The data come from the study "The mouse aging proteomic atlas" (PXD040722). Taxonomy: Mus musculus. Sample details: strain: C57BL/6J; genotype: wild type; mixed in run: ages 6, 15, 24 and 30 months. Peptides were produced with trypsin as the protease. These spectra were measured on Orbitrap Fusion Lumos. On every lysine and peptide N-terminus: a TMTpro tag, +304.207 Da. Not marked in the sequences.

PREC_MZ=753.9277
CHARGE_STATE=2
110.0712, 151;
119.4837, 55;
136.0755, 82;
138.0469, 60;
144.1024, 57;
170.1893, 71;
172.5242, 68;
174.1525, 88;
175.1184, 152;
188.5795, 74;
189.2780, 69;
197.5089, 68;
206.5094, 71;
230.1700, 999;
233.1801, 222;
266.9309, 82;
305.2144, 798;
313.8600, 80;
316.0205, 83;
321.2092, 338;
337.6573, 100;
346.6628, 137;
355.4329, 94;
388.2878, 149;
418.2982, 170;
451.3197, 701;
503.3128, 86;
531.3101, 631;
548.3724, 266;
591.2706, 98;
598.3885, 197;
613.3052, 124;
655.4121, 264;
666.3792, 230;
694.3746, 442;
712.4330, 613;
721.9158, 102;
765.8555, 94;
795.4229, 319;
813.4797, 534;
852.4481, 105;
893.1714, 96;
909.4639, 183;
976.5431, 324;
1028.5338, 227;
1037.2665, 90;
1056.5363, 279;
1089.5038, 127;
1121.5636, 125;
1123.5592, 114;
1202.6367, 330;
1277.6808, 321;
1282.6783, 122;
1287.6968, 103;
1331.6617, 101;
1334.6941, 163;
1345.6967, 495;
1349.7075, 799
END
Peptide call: PEYTGGFK, 0.99
Molecular formula: C58[13C]14H109N11[15N]4O19; Theoretical neutral mass: 1505.8375 Da; Explained intensity: 46%; Bonds covered: 6 of 7; Species: Mus musculus
Assigned peaks: 136.0755 imm. Y; 305.2144 cleaved tag; 451.3197 y1; 503.3128 a2; 531.3101 b2; 598.3885 y2; 655.4121 y3; 666.3792 a3; 694.3746 b3; 712.4330 y4; 795.4229 b4; 813.4797 y5; 852.4481 b5; 909.4639 b6; 976.5431 y6; 1028.5338 a7; 1056.5363 b7